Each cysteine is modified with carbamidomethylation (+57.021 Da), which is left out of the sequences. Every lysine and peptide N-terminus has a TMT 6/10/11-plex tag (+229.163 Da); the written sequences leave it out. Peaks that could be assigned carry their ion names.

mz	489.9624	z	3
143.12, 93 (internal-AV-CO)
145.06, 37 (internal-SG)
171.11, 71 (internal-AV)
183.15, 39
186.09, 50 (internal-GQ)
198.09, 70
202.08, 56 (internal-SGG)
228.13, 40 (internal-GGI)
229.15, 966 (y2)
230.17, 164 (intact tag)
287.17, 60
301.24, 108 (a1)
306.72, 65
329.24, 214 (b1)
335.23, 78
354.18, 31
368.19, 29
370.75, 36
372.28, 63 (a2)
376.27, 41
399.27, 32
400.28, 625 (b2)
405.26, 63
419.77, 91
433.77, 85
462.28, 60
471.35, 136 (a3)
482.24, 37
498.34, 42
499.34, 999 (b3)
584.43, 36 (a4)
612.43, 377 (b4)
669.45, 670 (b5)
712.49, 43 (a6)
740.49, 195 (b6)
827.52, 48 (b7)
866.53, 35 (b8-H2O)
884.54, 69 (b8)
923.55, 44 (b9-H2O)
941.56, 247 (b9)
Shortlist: {"VAVLGASGGIGQPL": "99%"}
Modified residues: only the fixed ones
Chemical formula: C63[13C]4H115N16[15N]O19
Theoretical neutral mass: 1466.8660 Da
Share of listed intensity explained: 86%
Bonds covered: 10 of 13
Protein match: Malate dehydrogenase, mitochondrial (MDH2, P40926)
Species: Homo sapiens
Precursor neutral mass: 1466.865 Da
Peptide ends: one end was not made by the enzyme
Stretches of unproven order: I10-Q12, P13-L14

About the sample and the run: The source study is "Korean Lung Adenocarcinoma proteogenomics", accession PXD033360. Organism(s): Homo sapiens. Sample conditions: material: lung tissue; clinical group: never-smoker lung adenocarcinoma without EGFR or ALK alteration; extract: tryptic peptides, high-pH reversed-phase fraction, global proteome; fraction: 18. The digestion used trypsin. Acquisition details: instrument Q Exactive, fragmentation HCD.